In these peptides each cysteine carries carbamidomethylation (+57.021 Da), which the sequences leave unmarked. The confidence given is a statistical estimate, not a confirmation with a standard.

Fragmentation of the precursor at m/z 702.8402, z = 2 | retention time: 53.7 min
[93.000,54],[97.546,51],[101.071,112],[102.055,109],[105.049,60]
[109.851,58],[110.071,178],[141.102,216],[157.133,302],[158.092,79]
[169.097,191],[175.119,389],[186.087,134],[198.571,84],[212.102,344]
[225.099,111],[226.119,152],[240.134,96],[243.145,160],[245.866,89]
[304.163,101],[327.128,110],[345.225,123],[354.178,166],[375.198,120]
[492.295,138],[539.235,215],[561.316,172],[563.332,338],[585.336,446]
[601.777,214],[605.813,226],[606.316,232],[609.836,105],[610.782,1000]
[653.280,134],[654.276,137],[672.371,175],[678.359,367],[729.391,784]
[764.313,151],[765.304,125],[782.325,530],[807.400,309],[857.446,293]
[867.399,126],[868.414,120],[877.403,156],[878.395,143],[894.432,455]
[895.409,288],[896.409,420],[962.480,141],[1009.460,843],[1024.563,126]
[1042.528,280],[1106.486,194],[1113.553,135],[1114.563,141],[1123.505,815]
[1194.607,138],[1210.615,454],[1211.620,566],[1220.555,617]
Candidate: AIPNDSEDAFAVR
Certainty: confident
Not ruled out: none
PTMs: none; Elemental formula: C60H93N17O22; Calculated mass: 1403.6681 Da; Precursor mass error: -1.6 ppm; Bonds covered: 10 of 12; From protein: FHA domain-containing protein (TGME49_267600, S8EYV9); Location: 339-351; Taxon: Toxoplasma gondii; Neutral mass: 1403.666 Da
Peak assignments: 175.12 y1; 345.23 y3; 492.30 y4; 563.33 y5; 678.36 y6; 807.40 y7; 894.43 y8; 1009.46 y9; 1123.51 y10; 1220.56 y11; 610.78 y11(2+); 158.09 y1-NH3; 877.40 y8-NH3; 1106.49 y10-NH3; 601.78 y11-H2O(2+); 157.13 a2; 212.10 internal PN; 327.13 internal PND; 102.06 immonium E
Probable second peptide in the scan: HSWGANELPAGQQGSPLAER/3 at m/z 702.34, with 225.10 b2; 304.16 y2; 375.20 y3; 539.24 b5; 585.34 y5; 653.28 b6; 672.37 y6; 729.39 y7; 782.33 b7; 857.45 y8; 895.41 b8; 1042.53 y10; 1210.62 y12

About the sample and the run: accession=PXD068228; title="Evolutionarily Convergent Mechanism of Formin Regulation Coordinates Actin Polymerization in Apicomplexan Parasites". This one is from Toxoplasma gondii ME49. Recorded for this sample: strain: ME49; extract: in-gel tryptic digest. Proteins were subjected to digestion with trypsin. Tandem mass spectra were obtained on Orbitrap Eclipse.